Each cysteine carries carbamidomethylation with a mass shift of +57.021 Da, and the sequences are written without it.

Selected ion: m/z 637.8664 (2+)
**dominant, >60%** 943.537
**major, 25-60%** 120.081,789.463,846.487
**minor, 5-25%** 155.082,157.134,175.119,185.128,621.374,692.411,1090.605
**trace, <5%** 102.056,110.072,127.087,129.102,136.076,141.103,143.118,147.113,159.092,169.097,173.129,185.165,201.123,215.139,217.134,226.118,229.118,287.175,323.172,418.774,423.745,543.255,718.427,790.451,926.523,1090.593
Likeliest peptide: ALFPGPAGYILR (almost certain)
Mods: none
Calculated mass: 1273.7183 Da
Error: -0.0 ppm
Matched intensity: 90%
Bond coverage: 7 of 11
Protein's organism: Trypanosoma brucei
Precursor neutral mass: 1273.718 Da
Matched peaks: immonium F (120.08) | internal PG-CO (127.09) | immonium Y (136.08) | internal PA-CO (141.10) | internal PG (155.08) | a2+ (157.13) | internal PA (169.10) | y1+ (175.12) | b2+ (185.13) | internal GPA (226.12) | internal PGPA (323.17) | y8++ (423.75) | internal PGPAGY (543.26) | y5+ (621.37) | y6+ (692.41) | y7+ (789.46) | y8+ (846.49) | y9+ (943.54) | y10+ (1090.61)

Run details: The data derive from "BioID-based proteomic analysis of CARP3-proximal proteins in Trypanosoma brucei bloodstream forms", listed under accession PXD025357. The specimen is from Trypanosoma brucei. Experimental condition: material: cells; time: bloodstream form. Proteins were digested with trypsin. Data were collected on Q Exactive. Peaks come from MaxQuant's processed lists, in which most multiply charged fragments are given as 1+.